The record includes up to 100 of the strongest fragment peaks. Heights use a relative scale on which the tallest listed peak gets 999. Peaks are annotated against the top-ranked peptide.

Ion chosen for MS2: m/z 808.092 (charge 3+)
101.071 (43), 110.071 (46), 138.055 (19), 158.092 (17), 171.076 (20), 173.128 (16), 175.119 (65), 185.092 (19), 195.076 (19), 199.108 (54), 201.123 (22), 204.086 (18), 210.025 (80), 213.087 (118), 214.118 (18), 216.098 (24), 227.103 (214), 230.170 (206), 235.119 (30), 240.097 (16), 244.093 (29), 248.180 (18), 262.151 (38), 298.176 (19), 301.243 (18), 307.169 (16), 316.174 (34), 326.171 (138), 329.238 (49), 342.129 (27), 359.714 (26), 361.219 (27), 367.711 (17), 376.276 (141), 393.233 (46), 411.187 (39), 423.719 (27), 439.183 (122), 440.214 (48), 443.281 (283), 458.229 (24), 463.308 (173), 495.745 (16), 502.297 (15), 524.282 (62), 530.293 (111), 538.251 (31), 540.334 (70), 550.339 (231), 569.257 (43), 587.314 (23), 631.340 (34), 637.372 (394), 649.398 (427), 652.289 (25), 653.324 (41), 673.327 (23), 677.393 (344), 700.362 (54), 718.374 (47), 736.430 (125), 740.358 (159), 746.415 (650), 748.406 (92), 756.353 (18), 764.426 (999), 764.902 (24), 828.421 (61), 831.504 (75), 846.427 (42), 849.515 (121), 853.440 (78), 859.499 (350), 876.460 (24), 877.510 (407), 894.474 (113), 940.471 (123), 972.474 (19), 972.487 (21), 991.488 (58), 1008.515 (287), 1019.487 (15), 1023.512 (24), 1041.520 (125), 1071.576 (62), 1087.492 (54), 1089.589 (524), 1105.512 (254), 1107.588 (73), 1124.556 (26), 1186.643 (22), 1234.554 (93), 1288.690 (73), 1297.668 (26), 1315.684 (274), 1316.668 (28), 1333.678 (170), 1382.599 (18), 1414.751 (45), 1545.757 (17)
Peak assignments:
376.276 → y1
463.308 → y2
550.339 → y3
637.372 → y4
894.474 → y6
1008.515 → y7
1107.588 → y8
1333.678 → y10
1545.757 → y12
329.238 → b1
443.281 → b2
540.334 → b3
677.393 → b4
764.426 → b5
877.510 → b6
1089.589 → b8
1186.643 → b9
1315.684 → b10
1414.751 → b11
764.902 → b12^2+
748.406 → y5-17
876.460 → y6-18
991.488 → y7-17
746.415 → b5-18
859.499 → b6-18
1071.576 → b8-18
1297.668 → b10-18
301.243 → a1
649.398 → a4
736.430 → a5
849.515 → a6
173.128 → int. SL-28
185.092 → int. PD-28
199.108 → int. PE-28
201.123 → int. SL
213.087 → int. PD
214.118 → int. VN
216.098 → int. QS
227.103 → int. PE
235.119 → int. PH
244.093 → int. NE
298.176 → int. SLP
326.171 → int. LPD
342.129 → int. DPE
439.183 → int. PDPE
440.214 → int. PEVN
538.251 → int. PDPEV
569.257 → int. PEVNE
652.289 → int. PDPEVN
101.071 → Imm-Q
110.071 → Imm-H
230.170 → intact tag
Top candidate: [TMT6plex]-VNPHSLPDPEVNEQSSSK[TMT6plex] (0.99)
Chemical formula: C98[13C]8H170N26[15N]2O36
Intensity explained: 77%
Organism: Homo sapiens
Measured neutral mass: 2421.254 Da
Order not shown by the fragments: P7-D8, E13-Q14

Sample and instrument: The biological material was derived from Homo sapiens. Experimental condition: material: esophageal biopsy; multiplexed: Barrett's esophagus, paired adjacent normal and non-Barrett's control biopsies. Protease for the digest: trypsin. The mass spectrometer used for acquisition was Q Exactive HF-X. Charge deconvolution was applied to those fragments whose charge was readable.